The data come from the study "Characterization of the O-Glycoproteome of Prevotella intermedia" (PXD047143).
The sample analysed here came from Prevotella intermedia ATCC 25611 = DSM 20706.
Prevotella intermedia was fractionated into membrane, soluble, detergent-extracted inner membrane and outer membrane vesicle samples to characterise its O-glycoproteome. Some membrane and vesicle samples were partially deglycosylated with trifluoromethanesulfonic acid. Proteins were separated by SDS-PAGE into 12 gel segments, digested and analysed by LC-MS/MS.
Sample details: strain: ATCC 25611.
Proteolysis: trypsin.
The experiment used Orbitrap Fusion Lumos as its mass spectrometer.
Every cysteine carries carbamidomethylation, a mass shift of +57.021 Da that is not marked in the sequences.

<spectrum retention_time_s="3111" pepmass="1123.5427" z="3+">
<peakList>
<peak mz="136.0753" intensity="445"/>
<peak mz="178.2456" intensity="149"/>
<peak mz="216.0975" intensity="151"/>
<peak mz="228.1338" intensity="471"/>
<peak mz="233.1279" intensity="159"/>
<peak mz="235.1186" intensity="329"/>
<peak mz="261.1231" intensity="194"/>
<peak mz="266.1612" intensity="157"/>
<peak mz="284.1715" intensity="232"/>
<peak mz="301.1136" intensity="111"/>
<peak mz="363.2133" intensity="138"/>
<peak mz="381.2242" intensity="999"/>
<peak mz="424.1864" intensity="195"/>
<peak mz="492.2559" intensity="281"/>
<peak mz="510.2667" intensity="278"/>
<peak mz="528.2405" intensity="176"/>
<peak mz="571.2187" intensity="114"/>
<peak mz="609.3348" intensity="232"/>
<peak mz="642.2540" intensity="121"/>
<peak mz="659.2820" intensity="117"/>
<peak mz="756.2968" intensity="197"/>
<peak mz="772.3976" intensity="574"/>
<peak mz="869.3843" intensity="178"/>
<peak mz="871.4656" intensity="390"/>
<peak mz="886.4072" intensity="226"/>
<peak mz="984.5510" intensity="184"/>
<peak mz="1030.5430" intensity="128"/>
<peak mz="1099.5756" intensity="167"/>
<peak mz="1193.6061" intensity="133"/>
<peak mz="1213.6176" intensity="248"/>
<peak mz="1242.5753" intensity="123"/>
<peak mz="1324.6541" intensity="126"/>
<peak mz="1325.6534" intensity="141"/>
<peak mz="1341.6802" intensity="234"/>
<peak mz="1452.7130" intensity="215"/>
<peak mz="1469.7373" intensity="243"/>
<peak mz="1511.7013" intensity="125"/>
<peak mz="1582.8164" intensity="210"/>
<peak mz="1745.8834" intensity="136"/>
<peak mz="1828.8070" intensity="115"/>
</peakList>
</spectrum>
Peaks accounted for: {"imm(Y)": 136.0753, "b2": 228.1338, "PY-CO internal": 233.1279, "PH internal": 235.1186, "PY internal": 261.1231, "y2-H2O": 266.1612, "y2": 284.1715, "NDA internal": 301.1136, "y3-H2O": 363.2133, "y3": 381.2242, "PYY internal": 424.1864, "y4-H2O": 492.2559, "y4": 510.2667, "b5-NH3": 571.2187, "y5": 609.3348, "b6-NH3": 642.2540, "b6": 659.2820, "b7-NH3": 756.2968, "y6": 772.3976, "b8-NH3": 869.3843, "y7": 871.4656, "b8": 886.4072, "y8": 984.5510, "y9": 1099.5756, "y10": 1213.6176, "y11-NH3": 1324.6541, "y11-NH3 isotope": 1325.6534, "y11": 1341.6802, "y12-NH3": 1452.7130, "y12": 1469.7373, "y13": 1582.8164, "y14": 1745.8834}
Matches:
#1 LNMNDANIINSPYYYLQQNDIVYVEPHK: 99%
Chemical formula: C152H226N38O47S; Calculated mass: 3367.6183 Da; Error: -3.6 ppm; Explained intensity: 88%; Backbone bonds with an ion: 16 of 27; Stretches of unproven order: L1-N2, M3-A6, N7-I8, I9-Y14, H27-K28